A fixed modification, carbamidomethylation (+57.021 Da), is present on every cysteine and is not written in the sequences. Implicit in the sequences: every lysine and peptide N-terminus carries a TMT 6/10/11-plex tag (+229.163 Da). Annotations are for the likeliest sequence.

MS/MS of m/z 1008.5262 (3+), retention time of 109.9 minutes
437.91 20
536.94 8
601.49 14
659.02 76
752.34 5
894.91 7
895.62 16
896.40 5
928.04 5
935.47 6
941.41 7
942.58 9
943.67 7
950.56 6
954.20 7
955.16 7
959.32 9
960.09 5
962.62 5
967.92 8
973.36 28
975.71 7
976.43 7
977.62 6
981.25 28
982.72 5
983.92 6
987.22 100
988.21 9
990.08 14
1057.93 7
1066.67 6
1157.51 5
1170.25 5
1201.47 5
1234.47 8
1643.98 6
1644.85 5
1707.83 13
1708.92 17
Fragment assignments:
- 1234.47: y10
- 1707.83: y15
- 976.43: y17^2
- 437.91: b4^2
- 973.36: b5
- 536.94: b6^2
- 1201.47: b7
- 601.49: b7^2
- 659.02: b8^2
- 895.62: b13^2
- 959.32: b14^2
- 987.22: y8-H2O
- 950.56: b14-H2O^2
- 1157.51: b18-H2O^2
- 967.92: y17-NH3^2 or y17-H2O^2
- 988.21: y8-H2O isotope
Matches: {"TAKDVVEN(deam)GETADQTLSLM(ox)EQLR": "highly likely, 90%"}
Mods: deamidation on N8 and oxidation on M19
Elemental formula: C121[13C]8H217N31[15N]2O47S
Monoisotopic mass: 3022.5534 Da
Precursor mass error: +1.1 ppm
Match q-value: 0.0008
Order not shown by the fragments: T1-D4, G9-D13, T15-R23

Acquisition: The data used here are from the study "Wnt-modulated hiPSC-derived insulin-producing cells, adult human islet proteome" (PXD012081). Origin (species): Homo sapiens. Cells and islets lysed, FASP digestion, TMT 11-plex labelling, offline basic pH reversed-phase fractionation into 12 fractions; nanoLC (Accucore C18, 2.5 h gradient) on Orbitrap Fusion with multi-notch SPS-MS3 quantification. Experimental condition: run type: fraction series; material: hiPSC-derived pancreatic endocrine cells and adult pancreatic islets (mixed in TMT pool); extract: basic pH reversed-phase peptide fraction. The protease here was trypsin. Mass spectrometer: Orbitrap Fusion. Fragmentation method: CID. Fragment tolerance: 0.5 m/z.